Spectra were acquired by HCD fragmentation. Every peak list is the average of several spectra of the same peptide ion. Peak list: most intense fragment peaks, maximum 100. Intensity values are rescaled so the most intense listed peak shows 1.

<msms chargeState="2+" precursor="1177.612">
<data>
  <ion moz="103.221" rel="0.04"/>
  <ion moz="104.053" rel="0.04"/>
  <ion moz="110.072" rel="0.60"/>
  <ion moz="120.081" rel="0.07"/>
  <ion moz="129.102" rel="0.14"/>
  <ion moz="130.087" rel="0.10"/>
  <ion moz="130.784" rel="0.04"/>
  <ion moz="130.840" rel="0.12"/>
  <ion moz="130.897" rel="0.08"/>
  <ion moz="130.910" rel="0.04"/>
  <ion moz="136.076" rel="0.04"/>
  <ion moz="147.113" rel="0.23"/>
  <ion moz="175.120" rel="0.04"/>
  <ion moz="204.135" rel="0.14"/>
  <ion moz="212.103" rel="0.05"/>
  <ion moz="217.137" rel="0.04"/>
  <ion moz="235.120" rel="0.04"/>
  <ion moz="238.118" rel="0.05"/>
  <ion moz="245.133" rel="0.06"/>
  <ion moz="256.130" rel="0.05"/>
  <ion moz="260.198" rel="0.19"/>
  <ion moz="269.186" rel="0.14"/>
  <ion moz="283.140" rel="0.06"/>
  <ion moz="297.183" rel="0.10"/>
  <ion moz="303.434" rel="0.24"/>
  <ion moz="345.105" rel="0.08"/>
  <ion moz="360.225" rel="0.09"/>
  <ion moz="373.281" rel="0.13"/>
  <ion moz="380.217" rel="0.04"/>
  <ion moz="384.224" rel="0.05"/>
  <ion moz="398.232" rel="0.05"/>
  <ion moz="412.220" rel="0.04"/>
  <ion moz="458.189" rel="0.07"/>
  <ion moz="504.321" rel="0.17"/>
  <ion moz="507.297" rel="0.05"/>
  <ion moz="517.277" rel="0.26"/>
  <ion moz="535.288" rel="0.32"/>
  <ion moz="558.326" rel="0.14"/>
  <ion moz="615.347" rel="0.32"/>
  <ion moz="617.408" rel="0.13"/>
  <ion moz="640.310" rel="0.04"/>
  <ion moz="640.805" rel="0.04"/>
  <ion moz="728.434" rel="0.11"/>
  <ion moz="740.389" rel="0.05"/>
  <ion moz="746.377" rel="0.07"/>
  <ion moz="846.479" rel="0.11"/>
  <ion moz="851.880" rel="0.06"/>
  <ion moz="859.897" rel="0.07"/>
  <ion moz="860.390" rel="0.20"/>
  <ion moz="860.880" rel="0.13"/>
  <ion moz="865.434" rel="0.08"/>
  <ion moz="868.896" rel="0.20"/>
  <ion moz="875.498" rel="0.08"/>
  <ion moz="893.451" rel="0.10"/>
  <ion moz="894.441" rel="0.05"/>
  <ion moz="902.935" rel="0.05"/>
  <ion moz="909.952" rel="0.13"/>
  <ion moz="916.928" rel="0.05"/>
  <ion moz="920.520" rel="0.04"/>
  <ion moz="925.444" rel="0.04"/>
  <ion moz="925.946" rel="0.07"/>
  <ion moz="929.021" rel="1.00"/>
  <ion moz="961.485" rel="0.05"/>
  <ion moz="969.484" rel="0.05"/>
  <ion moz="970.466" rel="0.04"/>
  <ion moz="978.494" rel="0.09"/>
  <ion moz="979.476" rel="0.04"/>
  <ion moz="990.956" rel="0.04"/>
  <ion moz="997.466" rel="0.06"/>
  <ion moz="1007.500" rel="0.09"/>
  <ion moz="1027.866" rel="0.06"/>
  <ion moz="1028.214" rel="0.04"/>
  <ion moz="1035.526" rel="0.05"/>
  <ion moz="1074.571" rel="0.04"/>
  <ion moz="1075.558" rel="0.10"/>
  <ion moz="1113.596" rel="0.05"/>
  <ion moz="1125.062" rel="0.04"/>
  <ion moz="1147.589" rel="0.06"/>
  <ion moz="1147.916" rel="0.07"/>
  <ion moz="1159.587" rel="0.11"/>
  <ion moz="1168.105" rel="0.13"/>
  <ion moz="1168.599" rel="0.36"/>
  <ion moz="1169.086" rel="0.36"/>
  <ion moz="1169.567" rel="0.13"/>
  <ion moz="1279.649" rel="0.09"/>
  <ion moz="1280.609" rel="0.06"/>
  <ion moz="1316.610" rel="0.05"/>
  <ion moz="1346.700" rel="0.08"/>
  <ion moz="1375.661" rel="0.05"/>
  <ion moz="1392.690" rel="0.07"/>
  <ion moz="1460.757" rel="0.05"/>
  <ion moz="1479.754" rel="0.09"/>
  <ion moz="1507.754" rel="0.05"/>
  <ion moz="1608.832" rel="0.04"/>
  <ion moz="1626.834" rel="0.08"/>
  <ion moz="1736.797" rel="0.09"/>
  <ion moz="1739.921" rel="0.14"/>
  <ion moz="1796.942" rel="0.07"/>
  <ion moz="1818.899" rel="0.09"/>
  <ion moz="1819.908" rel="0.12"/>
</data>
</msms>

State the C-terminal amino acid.
Lysine, i.e. K.

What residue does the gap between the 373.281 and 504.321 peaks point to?
Delta = 131.040; match: methionine (M) (residue mass 131.040).

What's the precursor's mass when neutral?
M = (m/z − 1.00728) × 2 = 2353.209 Da.

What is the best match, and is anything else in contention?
{"[Propionamide]-IITHPNFNGNTLDNDIMLIK": 0.99}

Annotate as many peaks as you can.
104.05 Imm-M, 110.07 Imm-H, 120.08 Imm-F, 129.10 y(1)-H2O, 130.09 y(1)-NH3, 147.11 y(1), 260.20 y(2), 345.11 internal-DND, 373.28 y(3), 458.19 internal-LDND, 504.32 y(4), 615.35 b(5)-H2O, 617.41 y(5), 640.81 b(11)²⁺, 746.38 b(13)-NH3²⁺, 846.48 y(7), 860.39 b(15)-H2O²⁺, 860.88 b(15)-NH3²⁺, 909.95 y(16)²⁺, 916.93 b(16)-H2O²⁺, 925.95 b(16)²⁺, 961.49 y(8), 969.48 y(17)-H2O²⁺, 978.49 y(17)²⁺, 1074.57 y(9), 1168.60 p-H2O²⁺, 1169.09 p-NH3²⁺, 1280.61 b(11), 1346.70 y(12), 1460.76 y(13), 1818.90 y(16), 1819.91 y(16) 13C

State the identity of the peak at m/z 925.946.
m/z 925.946 is due to b(16)²⁺, that is, the first 16 residues (IITHPNFNGNTLDNDI), charge 2+.

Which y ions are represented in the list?
y1, y2, y3, y4, y5, y7, y8, y9, y12, y13, y16 and y17.

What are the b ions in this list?
b11 and b16.